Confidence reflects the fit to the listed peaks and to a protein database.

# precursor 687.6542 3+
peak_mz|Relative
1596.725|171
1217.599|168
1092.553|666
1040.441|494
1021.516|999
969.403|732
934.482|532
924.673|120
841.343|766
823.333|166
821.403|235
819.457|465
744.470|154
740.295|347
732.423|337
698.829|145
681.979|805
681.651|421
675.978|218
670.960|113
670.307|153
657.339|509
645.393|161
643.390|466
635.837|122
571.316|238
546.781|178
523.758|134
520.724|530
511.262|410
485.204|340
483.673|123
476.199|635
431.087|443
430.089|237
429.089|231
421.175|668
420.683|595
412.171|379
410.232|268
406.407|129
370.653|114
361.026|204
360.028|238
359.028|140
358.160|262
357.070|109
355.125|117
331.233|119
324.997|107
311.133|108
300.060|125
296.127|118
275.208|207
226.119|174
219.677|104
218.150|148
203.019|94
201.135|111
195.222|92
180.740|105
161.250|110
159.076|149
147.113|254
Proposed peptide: (pyro)-QNEDRNTQASDSSEQLKK
P(correct): 99%
Mods: cyclisation to pyroglutamate on the N-terminus
Elemental formula: C81H133N27O36
Calculated mass: 2059.9407 Da
Precursor error: +0.1 ppm
Explained intensity: 61%
Bond coverage: 11 of 17
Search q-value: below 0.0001
Residues whose order the peaks leave open: Q1-E3, D4-N6, E14-L16
Peak identities:
147.113  y1
275.208  y2
645.393  y5
732.423  y6
819.457  y7
410.232  y7^2
934.482  y8
1021.516  y9
511.262  y9^2
1092.553  y10
546.781  y10^2
355.125  b3
740.295  b6
370.653  b6^2
841.343  b7
421.175  b7^2
969.403  b8
485.204  b8^2
1040.441  b9
520.724  b9^2
823.333  b7-18
412.171  b7-18^2
476.199  b8-18^2
681.651  p-18^3
681.979  p-17^3
159.076  int AS

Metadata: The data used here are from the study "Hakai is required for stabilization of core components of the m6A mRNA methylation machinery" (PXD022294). Taxonomy: Drosophila melanogaster. S2R+ cells depleted by dsRNA over 6 days, MG132 for 6 h before RIPA lysis; SILAC heavy/light lysates mixed 1:1, in-gel trypsin digestion, C18 StageTips; LC-MS/MS on Q Exactive Plus, MaxQuant quantification. Conditions of this sample: strain: S2R+; material: cells; genotype: control knockdown (lacZ dsRNA). The peptides result from digestion with trypsin. Instrument used: Q Exactive Plus. Fragmentation used: HCD.